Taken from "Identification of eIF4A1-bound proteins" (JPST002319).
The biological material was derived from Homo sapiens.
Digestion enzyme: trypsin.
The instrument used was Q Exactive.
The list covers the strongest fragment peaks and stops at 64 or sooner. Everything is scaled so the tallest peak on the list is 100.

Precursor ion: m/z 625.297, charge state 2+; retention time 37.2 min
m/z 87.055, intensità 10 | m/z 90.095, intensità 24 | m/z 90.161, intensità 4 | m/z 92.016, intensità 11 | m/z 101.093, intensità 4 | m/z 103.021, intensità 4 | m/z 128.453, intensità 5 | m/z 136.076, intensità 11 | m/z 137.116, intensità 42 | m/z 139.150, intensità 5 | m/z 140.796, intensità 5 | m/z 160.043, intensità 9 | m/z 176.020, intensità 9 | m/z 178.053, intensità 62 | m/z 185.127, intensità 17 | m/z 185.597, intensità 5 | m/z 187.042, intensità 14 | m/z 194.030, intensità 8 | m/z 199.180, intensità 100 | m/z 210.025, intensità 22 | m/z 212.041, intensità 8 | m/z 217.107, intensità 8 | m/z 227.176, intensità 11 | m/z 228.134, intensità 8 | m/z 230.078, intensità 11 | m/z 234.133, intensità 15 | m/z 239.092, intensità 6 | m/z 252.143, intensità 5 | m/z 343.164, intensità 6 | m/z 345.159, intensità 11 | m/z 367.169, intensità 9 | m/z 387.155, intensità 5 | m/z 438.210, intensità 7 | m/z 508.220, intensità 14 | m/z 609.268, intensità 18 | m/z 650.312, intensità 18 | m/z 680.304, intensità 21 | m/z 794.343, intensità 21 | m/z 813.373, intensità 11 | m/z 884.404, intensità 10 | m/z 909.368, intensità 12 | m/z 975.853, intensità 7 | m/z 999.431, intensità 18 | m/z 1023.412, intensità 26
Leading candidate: IINDNATYC(cam)R(+10)
How sure: secure
Mods: carbamidomethylation on C9 and a heavy SILAC label on R10
Monoisotopic mass: 1248.5796 Da
Bond coverage: 8 of 9
Protein match: Nucleolar protein 56 (NOP56, O00567)
Residues: 203-212
Protein's organism: Homo sapiens
Annotation:
m/z 87.055, intensità 10 = immonium N | m/z 90.095, intensità 24 = n/a | m/z 90.161, intensità 4 = n/a | m/z 92.016, intensità 11 = n/a | m/z 101.093, intensità 4 = n/a | m/z 103.021, intensità 4 = n/a | m/z 128.453, intensità 5 = n/a | m/z 136.076, intensità 11 = immonium Y | m/z 137.116, intensità 42 = n/a | m/z 139.150, intensità 5 = n/a | m/z 140.796, intensità 5 = n/a | m/z 160.043, intensità 9 = n/a | m/z 176.020, intensità 9 = n/a | m/z 178.053, intensità 62 = n/a | m/z 185.127, intensità 17 = y1 | m/z 185.597, intensità 5 = n/a | m/z 187.042, intensità 14 = n/a | m/z 194.030, intensità 8 = n/a | m/z 199.180, intensità 100 = a2 | m/z 210.025, intensità 22 = n/a | m/z 212.041, intensità 8 = n/a | m/z 217.107, intensità 8 = n/a | m/z 227.176, intensità 11 = b2 | m/z 228.134, intensità 8 = n/a | m/z 230.078, intensità 11 = n/a | m/z 234.133, intensità 15 = n/a | m/z 239.092, intensità 6 = n/a | m/z 252.143, intensità 5 = n/a | m/z 343.164, intensità 6 = n/a | m/z 345.159, intensità 11 = y2 | m/z 367.169, intensità 9 = n/a | m/z 387.155, intensità 5 = n/a | m/z 438.210, intensità 7 = n/a | m/z 508.220, intensità 14 = y3 | m/z 609.268, intensità 18 = y4 | m/z 650.312, intensità 18 = n/a | m/z 680.304, intensità 21 = y5 | m/z 794.343, intensità 21 = y6 | m/z 813.373, intensità 11 = n/a | m/z 884.404, intensità 10 = n/a | m/z 909.368, intensità 12 = y7 | m/z 975.853, intensità 7 = n/a | m/z 999.431, intensità 18 = n/a | m/z 1023.412, intensità 26 = y8